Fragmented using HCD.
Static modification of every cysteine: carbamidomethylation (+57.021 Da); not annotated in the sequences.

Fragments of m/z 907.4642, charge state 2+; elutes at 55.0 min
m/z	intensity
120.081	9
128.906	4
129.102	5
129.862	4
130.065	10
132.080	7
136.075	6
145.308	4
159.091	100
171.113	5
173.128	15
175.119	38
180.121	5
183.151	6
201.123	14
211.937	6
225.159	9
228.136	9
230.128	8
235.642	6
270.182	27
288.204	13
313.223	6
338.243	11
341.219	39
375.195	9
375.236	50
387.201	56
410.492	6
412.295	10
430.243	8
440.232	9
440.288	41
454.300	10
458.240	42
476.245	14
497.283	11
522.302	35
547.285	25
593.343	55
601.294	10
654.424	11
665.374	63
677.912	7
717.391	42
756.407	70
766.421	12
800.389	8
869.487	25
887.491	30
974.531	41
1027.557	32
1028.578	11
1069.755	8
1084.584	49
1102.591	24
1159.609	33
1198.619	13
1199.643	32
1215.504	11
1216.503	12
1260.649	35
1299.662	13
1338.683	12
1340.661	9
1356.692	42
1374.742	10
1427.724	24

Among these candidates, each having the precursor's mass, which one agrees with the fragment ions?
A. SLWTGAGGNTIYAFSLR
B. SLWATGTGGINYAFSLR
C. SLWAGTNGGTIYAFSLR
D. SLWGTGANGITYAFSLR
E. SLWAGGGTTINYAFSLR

C
Compare the matched b and y ions: 12 for A, 12 for B, 16 for C, 10 for D and 13 for E.

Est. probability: 99%
Fragment matches: 159.091 imm. W, 756.407 y6, 387.201 b3, 593.343 y5, 375.236 y3, 1084.584 y10, 1356.692 y13, 458.240 b4, 175.119 y1, 522.302 y4, 1027.557 y9, 869.487 y7, 1427.724 y14, 173.128 a2, 201.123 b2, 1299.662 y12, 288.204 y2, 1198.619 y11, 1338.683 y13-H2O, 440.232 b4-H2O, 120.081 imm. F, 430.243 a4, 136.075 imm. Y